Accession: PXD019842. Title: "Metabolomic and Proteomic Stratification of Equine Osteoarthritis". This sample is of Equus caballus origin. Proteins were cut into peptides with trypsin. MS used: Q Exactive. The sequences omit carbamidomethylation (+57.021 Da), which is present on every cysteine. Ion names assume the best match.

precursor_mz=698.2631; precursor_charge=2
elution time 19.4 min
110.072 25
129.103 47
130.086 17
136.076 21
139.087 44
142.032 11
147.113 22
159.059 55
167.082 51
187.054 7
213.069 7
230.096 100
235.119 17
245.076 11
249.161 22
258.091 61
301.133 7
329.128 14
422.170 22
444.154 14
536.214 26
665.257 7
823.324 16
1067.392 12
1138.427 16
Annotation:
230.10	a(2)
258.09	b(2)
159.06	a(1)
129.10	y(1)-H2O
536.21	y(4)
147.11	y(1)
422.17	y(3)
130.09	y(1)-NH3
823.32	y(7)
1138.43	y(10)
329.13	b(3)
444.15	b(4)
1067.39	y(9)
245.08	int DE
665.26	y(5)
187.05	b(1)
301.13	a(3)
Proposed peptide: [+26.0157]-CAADESAENCDK
Reliability: probable
Mods: an acetaldehyde adduct on the N-terminus | Monoisotopic mass: 1394.5078 Da | Error: +2.7 ppm | Backbone bonds with an ion: 9 of 11 | Taxon: Equus caballus | Measured neutral mass: 1394.512 Da